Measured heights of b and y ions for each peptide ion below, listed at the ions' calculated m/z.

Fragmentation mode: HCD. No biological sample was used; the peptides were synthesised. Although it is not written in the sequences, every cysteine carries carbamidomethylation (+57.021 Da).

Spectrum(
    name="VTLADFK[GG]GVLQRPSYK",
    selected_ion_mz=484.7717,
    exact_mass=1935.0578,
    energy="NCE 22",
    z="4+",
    peaks=[
    (201.123, 20, "b2"),
    (385.245, 1, "b4"),
    (430.582, 4, "y10 3+"),
    (445.243, 2, "b7 2+"),
    (446.256, 6, "y7 2+"),
    (479.605, 18, "y11 3+"),
    (495.790, 2, "y8 2+"),
    (500.271, 4, "b5"),
    (517.947, 6, "y12 3+"),
    (524.301, 41, "y9 2+"),
    (541.626, 21, "y13 3+"),
    (579.321, 100, "y14 3+"),
    (613.004, 56, "y15 3+"),
    (645.370, 6, "y10 2+"),
    (647.340, 2, "b6"),
    (718.904, 6, "y11 2+"),
    (776.418, 17, "y12 2+"),
    (811.936, 29, "y13 2+")
]
)

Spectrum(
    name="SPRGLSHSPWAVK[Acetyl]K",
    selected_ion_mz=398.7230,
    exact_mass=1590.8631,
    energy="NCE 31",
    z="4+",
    peaks=[
    (147.113, 8, "y1"),
    (185.092, 5, "b2"),
    (208.647, 5, "y3 2+"),
    (244.166, 1, "y4 2+"),
    (317.218, 100, "y2"),
    (368.198, 35, "b7 2+"),
    (369.189, 5, "b10 3+"),
    (385.732, 7, "y6 2+"),
    (398.215, 8, "b4"),
    (411.714, 56, "b8 2+"),
    (416.287, 52, "y3"),
    (460.241, 32, "b9 2+"),
    (487.324, 58, "y4"),
    (511.299, 14, "b5"),
    (553.281, 11, "b10 2+"),
    (588.799, 9, "b11 2+"),
    (598.331, 20, "b6"),
    (673.403, 6, "y5"),
    (735.390, 13, "b7"),
    (770.456, 7, "y6"),
    (822.422, 21, "b8"),
    (857.488, 3, "y7")
]
)

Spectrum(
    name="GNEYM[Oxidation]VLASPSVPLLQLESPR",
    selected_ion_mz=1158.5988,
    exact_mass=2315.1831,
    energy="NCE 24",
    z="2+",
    peaks=[
    (272.172, 9, "y2"),
    (301.114, 2, "b3"),
    (359.204, 11, "y3"),
    (464.178, 3, "b4"),
    (488.246, 5, "y4"),
    (601.330, 10, "y5"),
    (611.213, 8, "b5"),
    (710.281, 19, "b6"),
    (729.389, 10, "y6"),
    (823.365, 20, "b7"),
    (842.473, 5, "y7"),
    (894.403, 29, "b8"),
    (927.014, 2, "y17 2+"),
    (981.435, 40, "b9"),
    (1008.545, 1, "y18 2+"),
    (1052.610, 54, "y9"),
    (1151.678, 4, "y10"),
    (1165.519, 1, "b11"),
    (1238.710, 3, "y11"),
    (1264.588, 12, "b12"),
    (1335.763, 100, "y12"),
    (1422.795, 62, "y13"),
    (1493.832, 38, "y14"),
    (1587.809, 2, "b15"),
    (1606.916, 21, "y15"),
    (1705.985, 5, "y16"),
    (1957.994, 1, "b18")
]
)

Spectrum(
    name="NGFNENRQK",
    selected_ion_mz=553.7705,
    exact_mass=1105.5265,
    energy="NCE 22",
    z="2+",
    peaks=[
    (147.113, 26, "y1"),
    (172.072, 25, "b2"),
    (319.140, 52, "b3"),
    (394.704, 21, "y6 2+"),
    (468.238, 60, "y7 2+"),
    (480.718, 14, "b8 2+"),
    (496.749, 92, "y8 2+"),
    (562.226, 29, "b5"),
    (674.358, 23, "y5"),
    (788.401, 100, "y6"),
    (832.370, 18, "b7"),
    (935.469, 14, "y7"),
    (960.428, 22, "b8")
]
)

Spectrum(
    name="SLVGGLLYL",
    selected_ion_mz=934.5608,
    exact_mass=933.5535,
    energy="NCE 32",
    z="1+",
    peaks=[
    (201.123, 57, "b2"),
    (295.165, 60, "y2"),
    (300.192, 24, "b3"),
    (357.213, 7, "b4"),
    (408.249, 10, "y3"),
    (414.235, 76, "b5"),
    (527.319, 100, "b6"),
    (640.403, 26, "b7"),
    (803.466, 5, "b8")
]
)

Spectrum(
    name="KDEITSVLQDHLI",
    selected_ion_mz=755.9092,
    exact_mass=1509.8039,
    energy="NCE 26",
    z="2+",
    peaks=[
    (132.102, 1, "y1"),
    (244.129, 16, "b2"),
    (245.186, 7, "y2"),
    (373.172, 10, "b3"),
    (382.245, 16, "y3"),
    (486.256, 18, "b4"),
    (497.272, 11, "y4"),
    (587.304, 11, "b5"),
    (625.330, 21, "y5"),
    (633.820, 100, "b11 2+"),
    (674.336, 6, "b6"),
    (690.362, 99, "b12 2+"),
    (738.414, 35, "y6"),
    (773.404, 19, "b7"),
    (837.483, 9, "y7"),
    (886.488, 10, "b8"),
    (924.515, 23, "y8"),
    (1014.547, 5, "b9"),
    (1025.563, 39, "y9"),
    (1129.573, 19, "b10"),
    (1138.647, 9, "y10"),
    (1266.632, 6, "b11"),
    (1267.689, 10, "y11"),
    (1382.716, 11, "y12")
]
)